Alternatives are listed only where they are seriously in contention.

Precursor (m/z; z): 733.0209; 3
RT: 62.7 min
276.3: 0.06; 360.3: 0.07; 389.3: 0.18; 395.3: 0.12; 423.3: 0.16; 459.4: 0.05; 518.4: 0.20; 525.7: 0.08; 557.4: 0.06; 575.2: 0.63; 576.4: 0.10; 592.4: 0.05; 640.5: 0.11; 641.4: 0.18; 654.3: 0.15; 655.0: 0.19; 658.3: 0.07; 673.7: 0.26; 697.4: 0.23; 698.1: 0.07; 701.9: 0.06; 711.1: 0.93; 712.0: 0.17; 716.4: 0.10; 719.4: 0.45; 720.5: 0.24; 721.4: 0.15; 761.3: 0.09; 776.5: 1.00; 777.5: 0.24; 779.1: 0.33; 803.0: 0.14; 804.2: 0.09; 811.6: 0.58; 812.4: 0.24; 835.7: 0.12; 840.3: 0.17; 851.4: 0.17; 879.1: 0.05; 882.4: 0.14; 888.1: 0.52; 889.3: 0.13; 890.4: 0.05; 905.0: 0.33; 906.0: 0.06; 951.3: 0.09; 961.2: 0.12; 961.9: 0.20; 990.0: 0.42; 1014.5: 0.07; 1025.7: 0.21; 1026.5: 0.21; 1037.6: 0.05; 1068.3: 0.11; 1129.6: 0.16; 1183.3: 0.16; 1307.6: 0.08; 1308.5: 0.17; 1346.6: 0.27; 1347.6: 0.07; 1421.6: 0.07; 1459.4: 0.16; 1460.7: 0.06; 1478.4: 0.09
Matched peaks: 389.3 [y3 +LEK], 518.4 [y4 +E], 575.2 [y5 +G], 851.4 [y7 +IY], 1014.5 [y8 +Y], 1129.6 [y9 +D], 658.3 [y11(2+) +SV], 888.1 [y16(2+)], 990.0 [y18(2+) +GF], 423.3 [b4], 882.4 [b9], 592.4 [b12(2+) +SVD], 1346.6 [b13 +Y], 673.7 [b13(2+)], 840.3 [b16(2+) +IYG], 905.0 [b17(2+) +E], 557.4 [y5-18], 879.1 [y16-18(2+)], 525.7 [b11-18(2+)], 803.0 [b15-18(2+)], 961.2 [y17(2+) or b18(2+)], 576.4 [y5 isotope], 1347.6 [b13 isotope]
Peptide: AFGFPGYAASVDYIYGELEK
Match probability: 0.99
Modifications: none; Formula: C105H145N21O31; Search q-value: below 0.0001; Observed mass: 2196.041 Da

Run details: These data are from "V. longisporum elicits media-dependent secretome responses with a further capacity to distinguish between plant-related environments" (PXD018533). Origin (species): Verticillium longisporum. Sample conditions: strain: Vl43; material: culture supernatant (exoproteome); medium: simulated xylem medium; time: 4 days in test medium after 4 days pre-culture. Digested with trypsin. MS/MS on LTQ Orbitrap Velos, fragmentation by CID. Fragment masses are of low resolution, good to about 0.5 m/z.